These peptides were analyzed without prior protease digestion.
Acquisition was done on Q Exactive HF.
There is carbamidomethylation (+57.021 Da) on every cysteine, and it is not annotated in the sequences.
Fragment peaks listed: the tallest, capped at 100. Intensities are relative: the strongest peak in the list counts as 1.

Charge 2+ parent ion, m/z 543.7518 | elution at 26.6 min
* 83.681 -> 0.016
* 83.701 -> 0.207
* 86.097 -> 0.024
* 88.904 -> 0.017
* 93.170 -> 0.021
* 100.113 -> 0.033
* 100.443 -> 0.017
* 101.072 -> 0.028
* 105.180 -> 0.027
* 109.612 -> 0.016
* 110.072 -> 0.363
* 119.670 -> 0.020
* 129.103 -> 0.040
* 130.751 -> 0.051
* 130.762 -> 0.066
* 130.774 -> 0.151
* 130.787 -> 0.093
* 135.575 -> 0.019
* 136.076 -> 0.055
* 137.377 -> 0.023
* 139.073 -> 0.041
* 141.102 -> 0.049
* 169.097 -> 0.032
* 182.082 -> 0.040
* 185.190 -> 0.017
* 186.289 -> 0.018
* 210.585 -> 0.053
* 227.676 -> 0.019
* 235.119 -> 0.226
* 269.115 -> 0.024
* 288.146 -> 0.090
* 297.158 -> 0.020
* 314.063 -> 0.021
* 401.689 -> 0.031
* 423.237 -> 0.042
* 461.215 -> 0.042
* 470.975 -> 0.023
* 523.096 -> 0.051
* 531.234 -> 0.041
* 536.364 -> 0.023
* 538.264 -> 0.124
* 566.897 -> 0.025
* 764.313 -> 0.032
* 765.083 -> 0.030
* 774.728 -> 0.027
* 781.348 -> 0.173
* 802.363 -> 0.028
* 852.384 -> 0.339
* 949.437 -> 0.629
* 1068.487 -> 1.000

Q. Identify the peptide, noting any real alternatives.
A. HPAQDDRTF [confident]

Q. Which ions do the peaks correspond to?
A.
101.072 imm(Q)
110.072 imm(H)
141.102 internal-PA-CO
169.097 internal-PA
235.119 b2
288.146 b3-H2O
297.158 internal-PAQ
401.689 b7-H2O++
423.237 y3
461.215 b8++
531.234 b5-H2O
538.264 y4
764.313 y6-NH3
781.348 y6
802.363 b7-H2O
852.384 y7
949.437 y8

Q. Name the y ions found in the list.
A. y3, y4, y6, y7 and y8.

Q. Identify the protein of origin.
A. Kinesin-like protein KIF1A (KIF1A, Q12756), residues 1229 to 1237.

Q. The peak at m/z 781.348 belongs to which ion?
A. m/z 781.348 is labelled y6, which refers to the last 6 residues (QDDRTF), charge 1+.